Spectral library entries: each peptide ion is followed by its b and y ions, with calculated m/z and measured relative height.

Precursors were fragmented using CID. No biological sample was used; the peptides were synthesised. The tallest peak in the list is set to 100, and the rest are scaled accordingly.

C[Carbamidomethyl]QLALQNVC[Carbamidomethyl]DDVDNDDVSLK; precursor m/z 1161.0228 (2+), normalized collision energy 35
347.229 9 y(3)
402.181 17 b(3)
446.297 8 y(4)
473.218 23 b(4)
560.262 3 y(10)²⁺
561.324 11 y(5)
586.302 16 b(5)
676.351 7 y(6)
714.360 14 b(6)
747.325 1 y(13)²⁺
790.394 27 y(7)
804.346 2 y(14)²⁺
828.403 13 b(7)
868.376 5 y(15)²⁺
905.421 58 y(8)
924.918 5 y(16)²⁺
927.472 31 b(8)
960.436 4 y(17)²⁺
1004.490 19 y(9)
1081.008 6 y(19)²⁺
1087.502 15 b(9)
1119.516 38 y(10)
1202.529 13 b(10)
1234.543 28 y(11)
1317.556 13 b(11)
1394.574 100 y(12)
1416.625 17 b(12)
1493.642 35 y(13)
1531.652 18 b(13)
1607.685 61 y(14)
1645.694 5 b(14)
1735.744 11 y(15)
1760.721 5 b(15)
1848.828 30 y(16)
1875.748 9 b(16)
1919.865 13 y(17)
1974.817 12 b(17)

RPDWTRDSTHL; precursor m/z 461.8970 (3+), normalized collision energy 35
132.102 1 y(1)
185.098 1 b(3)²⁺
229.124 1 y(4)²⁺
254.161 13 b(2)
269.161 7 y(2)
286.637 1 y(5)²⁺
328.661 1 b(5)²⁺
364.688 1 y(6)²⁺
369.188 37 b(3)
370.208 9 y(3)
406.712 7 b(6)²⁺
464.225 1 b(7)²⁺
508.251 64 y(8)²⁺
555.267 2 b(4)
558.265 100 b(9)²⁺
565.765 12 y(9)²⁺
572.267 3 y(5)
614.291 11 y(10)²⁺
626.794 94 b(10)²⁺
656.315 1 b(5)
728.369 1 y(6)
812.416 1 b(6)
829.416 1 y(7)
927.443 1 b(7)
1015.496 1 y(8)
1115.523 1 b(9)
1130.522 1 y(9)
1227.575 1 y(10)

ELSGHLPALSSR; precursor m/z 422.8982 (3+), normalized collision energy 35
175.095 5 y(3)²⁺
175.119 5 y(1)
231.637 28 y(4)²⁺
243.134 2 b(2)
262.151 13 y(2)
267.156 1 y(5)²⁺
315.682 18 y(6)²⁺
319.169 1 b(6)²⁺
330.166 1 b(3)
349.183 100 y(3)
367.695 1 b(7)²⁺
372.224 2 y(7)²⁺
387.187 1 b(4)
403.214 1 b(8)²⁺
440.754 1 y(8)²⁺
462.267 61 y(4)
469.264 17 y(9)²⁺
512.780 45 y(10)²⁺
524.246 1 b(5)
533.304 12 y(5)
546.788 1 b(11)²⁺
569.322 1 y(11)²⁺
630.357 3 y(6)
637.330 2 b(6)
743.441 1 y(7)
805.420 1 b(8)

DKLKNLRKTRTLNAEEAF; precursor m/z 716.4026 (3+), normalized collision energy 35
237.123 4 y(2)
243.158 1 b(4)²⁺
244.129 1 b(2)
300.179 1 b(5)²⁺
357.213 2 b(3)
366.166 1 y(3)
434.772 1 b(7)²⁺
485.308 1 b(4)
495.209 1 y(4)
498.819 1 b(8)²⁺
549.343 1 b(9)²⁺
566.246 2 y(5)
576.288 1 y(10)²⁺
627.394 3 b(10)²⁺
640.336 3 y(11)²⁺
680.289 3 y(6)
718.386 1 y(12)²⁺
734.460 2 b(12)²⁺
774.928 2 y(13)²⁺
791.481 5 b(13)²⁺
793.373 1 y(7)
827.000 6 b(14)²⁺
831.950 11 y(14)²⁺
868.536 1 b(7)
891.521 35 b(15)²⁺
894.420 1 y(8)
895.997 24 y(15)²⁺
952.539 37 y(16)²⁺
956.042 82 b(16)²⁺
991.561 100 b(17)²⁺
996.631 1 b(8)
1016.587 1 y(17)²⁺
1050.521 1 y(9)
1097.679 1 b(9)
1151.569 1 y(10)
1253.780 1 b(10)
1279.664 1 y(11)

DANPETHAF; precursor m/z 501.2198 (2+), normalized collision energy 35
166.086 5 y(1)
187.071 11 b(2)
237.123 2 y(2)
238.119 1 y(4)²⁺
301.114 19 b(3)
351.166 9 y(6)²⁺
374.182 4 y(3)
383.162 1 b(7)²⁺
398.167 1 b(4)
408.188 60 y(7)²⁺
418.680 11 b(8)²⁺
443.706 3 y(8)²⁺
475.230 5 y(4)
527.210 1 b(5)
604.273 2 y(5)
628.257 2 b(6)
701.325 100 y(6)
765.316 1 b(7)
815.368 21 y(7)
836.353 6 b(8)
886.405 1 y(8)

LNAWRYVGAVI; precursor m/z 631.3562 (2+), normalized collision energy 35
228.134 7 b(2)
231.170 10 y(2)
299.171 2 b(3)
302.207 1 y(3)
359.229 4 y(4)
389.235 1 y(7)²⁺
402.711 1 b(6)²⁺
452.245 2 b(7)²⁺
458.297 3 y(5)
480.756 1 b(8)²⁺
482.274 1 y(8)²⁺
485.251 2 b(4)
516.275 45 b(9)²⁺
517.793 7 y(9)²⁺
565.809 100 b(10)²⁺
621.361 3 y(6)
641.352 3 b(5)
777.462 4 y(7)
804.415 5 b(6)
903.484 22 b(7)
960.505 4 b(8)
963.541 4 y(8)
1031.542 41 b(9)
1034.578 6 y(9)
1130.611 4 b(10)
1148.621 1 y(10)